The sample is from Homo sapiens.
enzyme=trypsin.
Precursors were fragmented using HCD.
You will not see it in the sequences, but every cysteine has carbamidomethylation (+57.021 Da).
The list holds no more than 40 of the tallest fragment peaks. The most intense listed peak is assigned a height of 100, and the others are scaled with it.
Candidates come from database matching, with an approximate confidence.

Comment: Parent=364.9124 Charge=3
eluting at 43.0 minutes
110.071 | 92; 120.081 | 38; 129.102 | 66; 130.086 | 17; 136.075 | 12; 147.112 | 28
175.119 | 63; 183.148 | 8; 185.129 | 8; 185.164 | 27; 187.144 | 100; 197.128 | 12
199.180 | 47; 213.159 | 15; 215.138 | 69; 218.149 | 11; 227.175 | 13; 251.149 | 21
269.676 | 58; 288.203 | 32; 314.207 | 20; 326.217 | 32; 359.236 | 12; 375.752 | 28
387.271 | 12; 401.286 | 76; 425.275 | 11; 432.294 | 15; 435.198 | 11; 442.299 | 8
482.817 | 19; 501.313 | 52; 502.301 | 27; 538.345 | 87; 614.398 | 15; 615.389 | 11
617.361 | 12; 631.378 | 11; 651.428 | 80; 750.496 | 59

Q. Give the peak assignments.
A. imm H at 110.07, y1 at 175.12, int LV-28 at 185.16, int TL-28 at 187.14, int TL-18 at 197.13, int LL-28 at 199.18, int LV at 213.16, int TL at 215.14, int LL at 227.18, int LH at 251.15, y4(2+) at 269.68, y2 at 288.20, int TLV at 314.21, y5(2+) at 326.22, prec-17(3+) at 359.24, y6(2+) at 375.75, y3 at 401.29, b4-17 at 425.28, y7(2+) at 432.29, b4 at 442.30, y8(2+) at 482.82, y4 at 538.35, y5 at 651.43, y6 at 750.50

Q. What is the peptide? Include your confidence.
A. KTLVLHLLR (confident, 99%)

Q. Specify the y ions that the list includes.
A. y1, y2, y3, y4, y5, y6, y7 and y8.

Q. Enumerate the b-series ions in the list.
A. b4.

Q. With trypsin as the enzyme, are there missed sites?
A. Missed after K1; count 1.

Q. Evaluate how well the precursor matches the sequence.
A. The expected m/z is 364.9132, making the error -2.3 ppm.